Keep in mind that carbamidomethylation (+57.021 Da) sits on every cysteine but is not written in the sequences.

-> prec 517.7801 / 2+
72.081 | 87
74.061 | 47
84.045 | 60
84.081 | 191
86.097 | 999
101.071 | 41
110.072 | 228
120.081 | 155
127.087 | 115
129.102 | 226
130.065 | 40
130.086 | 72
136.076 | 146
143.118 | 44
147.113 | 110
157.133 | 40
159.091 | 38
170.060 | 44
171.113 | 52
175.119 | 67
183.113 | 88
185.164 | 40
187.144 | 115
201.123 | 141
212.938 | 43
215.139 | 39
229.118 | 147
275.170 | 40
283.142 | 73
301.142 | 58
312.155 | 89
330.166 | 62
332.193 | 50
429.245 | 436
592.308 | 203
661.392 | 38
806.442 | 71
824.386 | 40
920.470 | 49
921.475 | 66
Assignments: 86.097 (imm. L/I); 429.245 (y4); 129.102 (y1-H2O); 592.308 (y5); 84.081 (imm. K-NH3); 229.118 (b2); 136.076 (imm. Y); 201.123 (a2); 187.144 (int(TI-CO)); 147.113 (y1); 312.155 (b3-H2O); 283.142 (int(PGQ)); 130.086 (y1-NH3); 806.442 (y7); 921.475 (y8); 330.166 (b3); 84.045 (imm. Q-NH3); 332.193 (y3); 74.061 (imm. T); 101.071 (imm. Q); 275.170 (y2); 215.139 (int(TI))
Peptide: LDTIYPGQK
Match confidence: high
Other candidates: none found
PTMs: none
Calculated mass: 1033.5444 Da
Mass error: +1.2 ppm
Matched intensity: 73%
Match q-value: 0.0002
Measured neutral mass: 1033.546 Da
Order taken from the database: none

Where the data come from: Sample organism: Dreissena polymorpha. The digest was prepared with trypsin. Analysis was carried out on Q Exactive HF.